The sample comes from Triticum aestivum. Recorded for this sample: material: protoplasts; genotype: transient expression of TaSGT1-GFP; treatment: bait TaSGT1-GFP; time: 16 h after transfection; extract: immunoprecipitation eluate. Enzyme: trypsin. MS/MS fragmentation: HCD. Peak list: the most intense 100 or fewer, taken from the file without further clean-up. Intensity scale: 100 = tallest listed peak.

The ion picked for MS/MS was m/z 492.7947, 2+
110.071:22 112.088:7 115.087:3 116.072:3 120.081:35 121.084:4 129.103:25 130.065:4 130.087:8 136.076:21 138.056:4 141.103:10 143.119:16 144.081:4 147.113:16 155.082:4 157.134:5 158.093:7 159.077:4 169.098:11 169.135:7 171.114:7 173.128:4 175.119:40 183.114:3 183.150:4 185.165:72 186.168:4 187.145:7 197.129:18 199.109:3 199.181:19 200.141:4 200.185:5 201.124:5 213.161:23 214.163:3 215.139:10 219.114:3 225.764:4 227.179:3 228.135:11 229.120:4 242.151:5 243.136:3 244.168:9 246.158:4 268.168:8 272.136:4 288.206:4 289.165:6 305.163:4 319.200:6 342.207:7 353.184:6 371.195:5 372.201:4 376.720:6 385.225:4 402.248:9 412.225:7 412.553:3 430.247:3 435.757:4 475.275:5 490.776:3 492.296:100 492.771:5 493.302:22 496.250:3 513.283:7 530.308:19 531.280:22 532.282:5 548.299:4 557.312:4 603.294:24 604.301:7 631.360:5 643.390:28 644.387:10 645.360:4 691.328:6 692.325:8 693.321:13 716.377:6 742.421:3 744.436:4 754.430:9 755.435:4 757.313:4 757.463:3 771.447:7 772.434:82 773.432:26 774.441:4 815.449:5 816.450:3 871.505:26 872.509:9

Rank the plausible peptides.
IVEIQLNR, probability 98%

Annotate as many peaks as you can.
* 175.119 = y(1)
* 289.165 = y(2)
* 402.248 = y(3)
* 530.308 = y(4)
* 643.390 = y(5)
* 772.434 = y(6)
* 871.505 = y(7)
* 213.161 = b(2)
* 342.207 = b(3)
* 158.093 = y(1)-NH3
* 272.136 = y(2)-NH3
* 385.225 = y(3)-NH3
* 513.283 = y(4)-NH3
* 754.430 = y(6)-H2O
* 185.165 = a(2)
* 353.184 = internal EIQ-H2O
* 371.195 = internal EIQ
* 112.088 = imm. R-NH3
* 186.168 = a(2) isotope
* 214.163 = b(2) isotope
* 755.435 = y(6)-H2O isotope
* 773.432 = y(6) isotope
* 774.441 = y(6) 2nd isotope
* 872.509 = y(7) isotope

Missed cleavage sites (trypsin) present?
No missed sites.

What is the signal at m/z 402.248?
The signal at m/z 402.248 is annotated y(3): the last 3 residues (LNR), charge 1+.

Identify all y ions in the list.
y1, y2, y3, y4, y5, y6 and y7.

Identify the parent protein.
Clp R domain-containing protein (CFC21_082870, A0A9R1I897), residues 877 to 884 (not unique: other genes encoding it, 3).